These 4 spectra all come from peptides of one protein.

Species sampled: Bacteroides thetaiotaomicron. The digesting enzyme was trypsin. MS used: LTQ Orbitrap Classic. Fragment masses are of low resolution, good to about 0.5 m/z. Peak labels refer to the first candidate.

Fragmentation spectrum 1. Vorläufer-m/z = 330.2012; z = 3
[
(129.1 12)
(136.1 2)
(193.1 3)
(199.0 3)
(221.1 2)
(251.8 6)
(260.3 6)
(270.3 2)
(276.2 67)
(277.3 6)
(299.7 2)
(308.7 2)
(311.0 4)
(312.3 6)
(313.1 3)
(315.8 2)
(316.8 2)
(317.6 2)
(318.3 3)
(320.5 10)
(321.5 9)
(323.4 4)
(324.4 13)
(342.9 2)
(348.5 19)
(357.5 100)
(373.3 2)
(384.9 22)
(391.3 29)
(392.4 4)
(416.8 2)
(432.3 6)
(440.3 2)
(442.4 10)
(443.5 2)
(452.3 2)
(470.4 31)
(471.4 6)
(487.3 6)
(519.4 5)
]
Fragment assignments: 260.3 (y4^2+), 270.3 (b2), 276.2 (y2), 324.4 (precursor-H2O^3+), 348.5 (b6-H2O^2+), 357.5 (b6^2+), 391.3 (y3), 392.4 (y3 isotope), 416.8 (y7^2+), 442.4 (a4), 470.4 (b4), 471.4 (b4 isotope), 519.4 (y4)
Proposed sequence: RISIKDTR
Confidence: confident

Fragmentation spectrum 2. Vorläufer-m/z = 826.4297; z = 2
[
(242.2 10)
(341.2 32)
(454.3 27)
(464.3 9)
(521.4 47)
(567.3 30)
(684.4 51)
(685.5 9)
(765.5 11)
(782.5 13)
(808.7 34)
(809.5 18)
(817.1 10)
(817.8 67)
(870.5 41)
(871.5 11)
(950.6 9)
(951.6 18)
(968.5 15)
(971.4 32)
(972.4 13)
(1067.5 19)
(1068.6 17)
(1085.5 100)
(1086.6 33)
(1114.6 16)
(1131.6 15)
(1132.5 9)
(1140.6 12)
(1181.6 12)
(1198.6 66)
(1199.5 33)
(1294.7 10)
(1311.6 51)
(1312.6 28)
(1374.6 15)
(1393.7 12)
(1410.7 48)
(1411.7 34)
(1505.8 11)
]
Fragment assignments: 242.2 (b2), 341.2 (b3), 454.3 (b4), 464.3 (y4), 521.4 (y5), 567.3 (b5), 684.4 (y6), 685.5 (y6 isotope), 765.5 (b7-NH3), 782.5 (b7), 817.8 (precursor-H2O^2+), 870.5 (y7), 871.5 (y7 isotope), 950.6 (b8-H2O), 951.6 (b8-NH3), 968.5 (b8), 971.4 (y8), 972.4 (y8 isotope), 1067.5 (y9-H2O), 1085.5 (y9), 1086.6 (y9 isotope), 1114.6 (b9-NH3), 1131.6 (b9), 1132.5 (b9 isotope), 1181.6 (y10-NH3), 1198.6 (y10), 1199.5 (y10 isotope), 1294.7 (y11-NH3), 1311.6 (y11), 1312.6 (y11 isotope), 1393.7 (y12-NH3), 1410.7 (y12), 1411.7 (y12 isotope), 1505.8 (b13)
Proposed sequence: IQVILNTWYGGEMK
Confidence: confident

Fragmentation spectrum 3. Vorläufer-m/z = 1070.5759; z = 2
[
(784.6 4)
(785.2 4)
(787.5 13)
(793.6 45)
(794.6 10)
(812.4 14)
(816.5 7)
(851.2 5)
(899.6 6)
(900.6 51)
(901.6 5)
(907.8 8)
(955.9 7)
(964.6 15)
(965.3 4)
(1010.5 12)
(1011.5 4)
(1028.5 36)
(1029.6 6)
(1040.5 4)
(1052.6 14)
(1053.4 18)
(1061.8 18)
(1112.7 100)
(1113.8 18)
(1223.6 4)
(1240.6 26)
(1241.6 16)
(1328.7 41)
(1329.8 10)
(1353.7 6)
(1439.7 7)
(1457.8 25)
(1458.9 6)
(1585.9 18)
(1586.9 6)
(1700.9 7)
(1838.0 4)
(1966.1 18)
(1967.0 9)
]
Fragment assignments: 787.5 (y6), 793.6 (y13^2+), 812.4 (b7), 851.2 (y14^2+), 899.6 (b8), 900.6 (y7), 901.6 (y7 isotope), 907.8 (y15^2+), 964.6 (y16^2+), 1010.5 (b9-H2O), 1028.5 (b9), 1029.6 (b9 isotope), 1061.8 (precursor-H2O^2+), 1112.7 (y9), 1113.8 (y9 isotope), 1240.6 (b11), 1328.7 (y11), 1329.8 (y11 isotope), 1353.7 (b12), 1439.7 (y12-H2O), 1457.8 (y12), 1458.9 (y12 isotope), 1585.9 (y13), 1586.9 (y13 isotope), 1700.9 (y14), 1838.0 (b16), 1966.1 (b17), 1967.0 (b17 isotope)
Proposed sequence: VINLDKESEPDIWNAIKR
Confidence: confident

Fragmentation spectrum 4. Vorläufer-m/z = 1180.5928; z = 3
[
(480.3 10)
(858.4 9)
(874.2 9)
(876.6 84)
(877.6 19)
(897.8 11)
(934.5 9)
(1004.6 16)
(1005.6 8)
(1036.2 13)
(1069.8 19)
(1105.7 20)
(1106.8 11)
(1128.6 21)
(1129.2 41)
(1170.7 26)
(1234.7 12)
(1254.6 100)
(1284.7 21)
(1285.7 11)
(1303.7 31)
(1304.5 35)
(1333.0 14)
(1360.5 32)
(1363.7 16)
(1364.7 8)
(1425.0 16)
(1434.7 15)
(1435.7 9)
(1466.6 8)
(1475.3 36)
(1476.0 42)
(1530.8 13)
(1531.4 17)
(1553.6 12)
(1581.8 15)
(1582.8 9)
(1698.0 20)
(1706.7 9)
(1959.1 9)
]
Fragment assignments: 480.3 (y4), 858.4 (y8-H2O), 874.2 (b16^2+), 876.6 (y8), 877.6 (y8 isotope), 897.8 (y16^2+), 934.5 (b9), 1004.6 (y9), 1036.2 (y28^3+ or y18^2+), 1069.8 (y29^3+), 1105.7 (y10), 1106.8 (y10 isotope), 1128.6 (y20^2+), 1170.7 (b11), 1234.7 (y11), 1254.6 (y22^2+), 1284.7 (b12), 1285.7 (b12 isotope), 1303.7 (y23^2+), 1333.0 (b24^2+), 1360.5 (y24^2+), 1363.7 (y12), 1425.0 (y25^2+), 1434.7 (y13), 1435.7 (y13 isotope), 1475.3 (y26^2+), 1530.8 (b28^2+), 1553.6 (y28^2+), 1581.8 (y14), 1582.8 (y14 isotope), 1959.1 (b18)
Proposed sequence: YGITGVTEIVHNPSYDVLFAEETKPGLEGFEK
Confidence: confident

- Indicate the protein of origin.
  Phosphoenolpyruvate carboxykinase (ATP) (pckA, Q8A414).

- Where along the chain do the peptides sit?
  YGITGVTEIVHNPSYDVLFAEETKPGLEGFEK (9-40), IQVILNTWYGGEMK (193-206), VINLDKESEPDIWNAIKR (284-301), RISIKDTR (444-451).

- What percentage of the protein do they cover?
  Coverage: 72 of 535 residues, 13%.